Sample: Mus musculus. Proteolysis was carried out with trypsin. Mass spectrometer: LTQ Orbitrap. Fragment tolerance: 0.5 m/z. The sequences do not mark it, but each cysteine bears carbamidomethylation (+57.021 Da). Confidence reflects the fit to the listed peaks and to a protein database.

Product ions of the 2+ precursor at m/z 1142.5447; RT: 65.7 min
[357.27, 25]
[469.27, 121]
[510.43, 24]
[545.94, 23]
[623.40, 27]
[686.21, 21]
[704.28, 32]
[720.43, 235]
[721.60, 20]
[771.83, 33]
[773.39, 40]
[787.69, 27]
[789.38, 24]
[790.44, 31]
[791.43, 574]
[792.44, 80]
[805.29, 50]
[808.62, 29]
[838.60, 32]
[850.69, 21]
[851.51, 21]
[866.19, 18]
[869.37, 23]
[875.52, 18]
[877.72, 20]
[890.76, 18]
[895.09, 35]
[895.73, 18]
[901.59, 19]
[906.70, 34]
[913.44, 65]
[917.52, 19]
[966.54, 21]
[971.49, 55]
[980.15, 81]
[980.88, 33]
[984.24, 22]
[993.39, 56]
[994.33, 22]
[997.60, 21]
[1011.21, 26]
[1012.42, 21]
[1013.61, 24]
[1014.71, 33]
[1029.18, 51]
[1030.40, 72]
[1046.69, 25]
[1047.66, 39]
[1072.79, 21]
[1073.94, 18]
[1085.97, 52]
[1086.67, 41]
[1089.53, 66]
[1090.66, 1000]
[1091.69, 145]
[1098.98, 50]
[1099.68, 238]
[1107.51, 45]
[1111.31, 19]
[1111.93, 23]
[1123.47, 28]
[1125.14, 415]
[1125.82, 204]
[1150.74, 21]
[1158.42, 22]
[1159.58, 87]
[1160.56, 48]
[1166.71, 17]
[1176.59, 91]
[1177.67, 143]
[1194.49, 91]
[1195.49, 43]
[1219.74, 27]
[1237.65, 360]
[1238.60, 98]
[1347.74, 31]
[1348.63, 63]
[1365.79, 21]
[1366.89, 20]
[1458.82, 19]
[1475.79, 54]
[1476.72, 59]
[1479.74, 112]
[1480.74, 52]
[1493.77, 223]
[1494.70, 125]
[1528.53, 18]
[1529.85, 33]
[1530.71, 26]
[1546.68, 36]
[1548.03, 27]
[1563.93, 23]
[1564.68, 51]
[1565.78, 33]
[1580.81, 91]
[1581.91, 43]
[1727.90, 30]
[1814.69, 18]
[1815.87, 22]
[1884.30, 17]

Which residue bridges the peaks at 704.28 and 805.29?
The gap amounts to 101.01; the matching residue is threonine (T) at residue mass 101.05.

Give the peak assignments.
y4 at 510.43; y5 +L at 623.40; y6 +P at 720.43; y7 +A at 791.43; y9 +SD at 993.39; y10 +P at 1090.66; y10 2+ at 545.94; y11 +F at 1237.65; y12 +Q at 1365.79; y13 +N at 1479.74; y14 +T at 1580.81; y15 +F at 1727.90; y18 2+ +GSS at 980.15; b7 at 704.28; b8 +T at 805.29; b11 +NQF at 1194.49; b14 +PSD at 1493.77; b15 +A at 1564.68; y7-H2O at 773.39; y12-H2O at 1347.74; y12-NH3 at 1348.63; b10-NH3 at 1030.40; b11-H2O at 1176.59; b11-NH3 at 1177.67; b14-H2O at 1475.79; b14-NH3 at 1476.72; b15-H2O at 1546.68; y6 iso1 at 721.60; y7 iso1 at 792.44; y9 iso1 at 994.33; y10 iso1 at 1091.69; b11 iso1 at 1195.49; y11 iso1 at 1238.60; y12 iso1 at 1366.89; y13 iso1 at 1480.74; b14 iso1 at 1494.70; b15 iso1 at 1565.78; y14 iso1 at 1581.91

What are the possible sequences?
* LPDGSSFTNQFPSDAPLEEAR[Label:13C(6)]	0.99

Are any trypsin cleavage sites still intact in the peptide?
None.